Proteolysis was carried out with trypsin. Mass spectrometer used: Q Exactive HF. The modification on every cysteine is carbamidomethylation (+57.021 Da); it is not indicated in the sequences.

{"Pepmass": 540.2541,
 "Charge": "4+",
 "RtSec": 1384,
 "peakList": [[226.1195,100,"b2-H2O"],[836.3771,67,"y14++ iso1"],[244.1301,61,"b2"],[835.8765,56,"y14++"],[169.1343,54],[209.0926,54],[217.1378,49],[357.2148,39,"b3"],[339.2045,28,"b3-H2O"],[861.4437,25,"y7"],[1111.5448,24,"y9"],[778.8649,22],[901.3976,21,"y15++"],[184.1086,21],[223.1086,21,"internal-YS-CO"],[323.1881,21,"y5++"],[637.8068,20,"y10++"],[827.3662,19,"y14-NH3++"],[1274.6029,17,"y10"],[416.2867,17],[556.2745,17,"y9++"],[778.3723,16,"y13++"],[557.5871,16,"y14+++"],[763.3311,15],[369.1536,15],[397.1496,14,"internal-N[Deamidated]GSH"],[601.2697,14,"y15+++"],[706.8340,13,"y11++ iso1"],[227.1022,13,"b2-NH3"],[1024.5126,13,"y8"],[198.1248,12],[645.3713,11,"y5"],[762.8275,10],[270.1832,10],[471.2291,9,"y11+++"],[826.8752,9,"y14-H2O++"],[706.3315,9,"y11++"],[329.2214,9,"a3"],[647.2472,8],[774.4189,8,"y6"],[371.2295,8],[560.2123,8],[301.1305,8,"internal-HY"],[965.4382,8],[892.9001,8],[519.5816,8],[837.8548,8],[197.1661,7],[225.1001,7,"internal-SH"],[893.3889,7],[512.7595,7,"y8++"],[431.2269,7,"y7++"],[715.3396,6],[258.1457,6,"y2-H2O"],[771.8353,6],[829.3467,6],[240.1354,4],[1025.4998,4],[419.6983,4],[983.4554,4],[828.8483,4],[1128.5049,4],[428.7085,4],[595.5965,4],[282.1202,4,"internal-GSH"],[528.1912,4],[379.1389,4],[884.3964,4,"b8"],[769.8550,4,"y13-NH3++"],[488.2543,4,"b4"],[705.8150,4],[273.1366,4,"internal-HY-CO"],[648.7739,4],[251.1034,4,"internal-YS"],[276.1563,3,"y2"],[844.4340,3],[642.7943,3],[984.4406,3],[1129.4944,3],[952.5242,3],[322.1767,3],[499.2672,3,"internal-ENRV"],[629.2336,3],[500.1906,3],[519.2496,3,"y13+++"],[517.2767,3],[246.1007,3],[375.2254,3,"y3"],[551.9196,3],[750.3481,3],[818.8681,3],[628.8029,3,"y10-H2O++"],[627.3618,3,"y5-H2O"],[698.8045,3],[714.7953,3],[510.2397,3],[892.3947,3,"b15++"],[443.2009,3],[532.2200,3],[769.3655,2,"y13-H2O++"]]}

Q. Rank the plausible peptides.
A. {"DKIMN[Deamidated]GSHYSYSENRVEK": 0.85}

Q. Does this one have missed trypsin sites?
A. After K2 and R15; 2 in total.

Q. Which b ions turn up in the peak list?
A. b2, b3, b4, b8 and b15.

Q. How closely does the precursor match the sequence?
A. Against the calculated m/z of 540.2522, the error is +3.5 ppm.